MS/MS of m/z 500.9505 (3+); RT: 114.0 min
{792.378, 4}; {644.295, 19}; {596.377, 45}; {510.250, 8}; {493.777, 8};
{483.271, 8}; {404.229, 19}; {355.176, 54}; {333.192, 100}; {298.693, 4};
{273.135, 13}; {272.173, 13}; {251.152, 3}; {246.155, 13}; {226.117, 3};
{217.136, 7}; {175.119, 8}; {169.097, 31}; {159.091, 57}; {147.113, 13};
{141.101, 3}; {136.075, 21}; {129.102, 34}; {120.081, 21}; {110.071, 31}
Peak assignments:
y1 147.113
y6 596.377
y6²⁺ 298.693
b2 251.152
b4 510.250
b7 792.378
y1-H2O 129.102
H immonium 110.071
Ranked matches:
- LHMQPQGLPPALAK (0.90)
Modified residues: none
Monoisotopic mass: 1499.8283 Da
Precursor error: +0.9 ppm
Bond coverage: 5 of 13
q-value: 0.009
Observed mass: 1499.830 Da

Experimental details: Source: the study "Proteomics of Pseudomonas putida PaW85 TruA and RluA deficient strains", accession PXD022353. organism=Pseudomonas putida KT2440. Experimental condition: strain: PaW85 (KT2440 isogenic); material: whole cells; genotype: wild type; medium: M9 glucose + casamino acids; time: mid-log phase. Digestion enzyme: trypsin. The data come from LTQ Orbitrap XL.